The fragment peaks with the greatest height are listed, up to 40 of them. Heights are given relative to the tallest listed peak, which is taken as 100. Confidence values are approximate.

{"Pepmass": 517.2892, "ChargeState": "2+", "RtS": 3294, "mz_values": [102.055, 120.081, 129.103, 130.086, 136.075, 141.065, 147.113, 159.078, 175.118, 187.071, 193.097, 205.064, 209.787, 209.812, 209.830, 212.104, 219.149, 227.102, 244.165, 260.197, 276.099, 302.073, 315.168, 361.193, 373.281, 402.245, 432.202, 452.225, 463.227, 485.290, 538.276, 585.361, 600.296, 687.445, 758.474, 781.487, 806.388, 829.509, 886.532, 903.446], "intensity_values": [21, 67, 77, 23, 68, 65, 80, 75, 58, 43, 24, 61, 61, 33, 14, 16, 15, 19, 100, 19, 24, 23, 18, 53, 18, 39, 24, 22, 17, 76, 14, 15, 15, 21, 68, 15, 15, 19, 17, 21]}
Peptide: M[Oxidation]GAANSILIK
Conf.: 99%
Alternatives: none
Molecular formula: C44H80N12O14S
Precursor mass error: +0.1 ppm
Share of listed intensity explained: 41%
Cleavages seen: 7 of 9
Protein match: Enolase (eno, A0A3S6QN75)
Location: 331-340
Organism: Liquorilactobacillus hordei
Precursor neutral mass: 1032.564 Da
Order taken from the database: N5-I7
Labelled peaks:
147.113 → y1
129.103 → y1-H2O
485.290 → precursor-CH4SO^2+
758.474 → y7
141.065 → b2-CH4SO
205.064 → b2
276.099 → b3
130.086 → y1-NH3
687.445 → y6
829.509 → y8
260.197 → y2
373.281 → y3
315.168 → int. NSI
886.532 → y9
212.104 → b3-CH4SO

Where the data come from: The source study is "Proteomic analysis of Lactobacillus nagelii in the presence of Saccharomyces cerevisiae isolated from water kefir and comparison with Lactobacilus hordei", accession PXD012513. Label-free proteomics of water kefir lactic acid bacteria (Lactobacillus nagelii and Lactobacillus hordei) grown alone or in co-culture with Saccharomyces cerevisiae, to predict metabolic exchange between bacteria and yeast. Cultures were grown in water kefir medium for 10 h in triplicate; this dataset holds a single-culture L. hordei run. Cultures TCA-precipitated, acetone washed, urea lysis with glass-bead disruption, DTT reduction, chloroacetamide alkylation, trypsin digestion, C18 desalting; nanoLC C18 120 min gradient on Q Exactive HF, data-dependent HCD, label-free. Digestion of the proteins employed trypsin. Instrument: Q Exactive HF; fragmentation: HCD.